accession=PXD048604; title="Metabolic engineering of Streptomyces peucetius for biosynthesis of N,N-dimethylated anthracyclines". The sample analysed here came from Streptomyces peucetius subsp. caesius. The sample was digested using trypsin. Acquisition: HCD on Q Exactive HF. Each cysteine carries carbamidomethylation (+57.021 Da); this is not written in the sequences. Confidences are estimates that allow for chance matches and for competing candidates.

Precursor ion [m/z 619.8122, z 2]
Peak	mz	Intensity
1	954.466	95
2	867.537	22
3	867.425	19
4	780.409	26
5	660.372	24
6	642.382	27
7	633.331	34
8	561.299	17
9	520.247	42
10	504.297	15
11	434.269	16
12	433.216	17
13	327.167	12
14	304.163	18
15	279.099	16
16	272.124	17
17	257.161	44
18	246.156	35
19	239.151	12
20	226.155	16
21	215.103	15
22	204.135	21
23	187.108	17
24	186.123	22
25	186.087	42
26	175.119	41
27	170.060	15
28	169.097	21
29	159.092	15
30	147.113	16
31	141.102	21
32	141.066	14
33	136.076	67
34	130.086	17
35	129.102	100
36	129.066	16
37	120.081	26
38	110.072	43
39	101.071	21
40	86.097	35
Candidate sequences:
- GAGVSSFISSGNR (confidence 0.99)
PTMs: none
Molecular formula: C51H83N17O19
Calculated mass: 1237.6051 Da
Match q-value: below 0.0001
Source protein: GNAT family N-acetyltransferase (OGH68_27920, A0ABY6ID49)
Residues: 384-396
Species: Streptomyces peucetius
Measured neutral mass: 1237.610 Da
Order taken from the database: G1-A2, S10-N12
Fragment ions:
86.097	L/I immonium
101.071	a2
120.081	F immonium
129.066	b2
175.119	y1
186.087	b3
433.216	y4
520.247	y5
633.331	y6
780.409	y7
867.425	y8
954.466	y9